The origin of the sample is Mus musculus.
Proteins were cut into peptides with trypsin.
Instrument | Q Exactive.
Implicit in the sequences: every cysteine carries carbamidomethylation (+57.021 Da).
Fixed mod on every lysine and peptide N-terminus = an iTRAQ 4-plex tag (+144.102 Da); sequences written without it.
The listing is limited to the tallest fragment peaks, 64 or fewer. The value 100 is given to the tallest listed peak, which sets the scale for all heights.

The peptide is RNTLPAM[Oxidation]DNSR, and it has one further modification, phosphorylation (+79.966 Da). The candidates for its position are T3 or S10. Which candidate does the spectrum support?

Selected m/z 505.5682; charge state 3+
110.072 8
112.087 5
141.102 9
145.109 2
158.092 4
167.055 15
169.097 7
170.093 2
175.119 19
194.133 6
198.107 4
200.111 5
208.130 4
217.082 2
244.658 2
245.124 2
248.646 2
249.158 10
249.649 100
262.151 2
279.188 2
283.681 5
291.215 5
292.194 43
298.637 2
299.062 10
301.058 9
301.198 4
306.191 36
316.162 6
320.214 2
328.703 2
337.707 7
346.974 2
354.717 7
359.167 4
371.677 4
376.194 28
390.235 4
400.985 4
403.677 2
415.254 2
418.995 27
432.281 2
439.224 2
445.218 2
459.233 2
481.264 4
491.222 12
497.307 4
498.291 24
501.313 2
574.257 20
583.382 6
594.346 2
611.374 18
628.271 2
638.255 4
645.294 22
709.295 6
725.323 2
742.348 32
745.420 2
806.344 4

The peptide is RNT[Phospho]LPAM[Oxidation]DNSR; the site is T3. T3 fits y3 at 376.194, y4 at 491.222 and y6 at 709.295; the alternative, S10, fails to.

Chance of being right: 99%
Peak assignments: {"y1": 175.12, "y2": 262.15, "y3": 376.19, "y4": 491.22, "y5": 638.26, "y6": 709.30, "y7": 806.34, "y7²⁺": 403.68, "b2": 415.25, "b2²⁺": 208.13, "b3²⁺": 298.64, "b6²⁺": 439.22, "y1-NH3": 158.09, "y2-NH3": 245.12, "y3-NH3": 359.17, "y5-CH4SO": 574.26, "y6-CH4SO": 645.29, "y7-CH4SO": 742.35, "y7-CH4SO²⁺": 371.68, "b3-H3PO4": 498.29, "b3-H3PO4²⁺": 249.65, "b4-H3PO4": 611.37, "b4-H3PO4²⁺": 306.19, "b5-H3PO4²⁺": 354.72, "b6-H3PO4²⁺": 390.24, "internal PA-CO": 141.10, "internal PA": 169.10, "immonium R-NH3": 112.09, "intact tag": 145.11}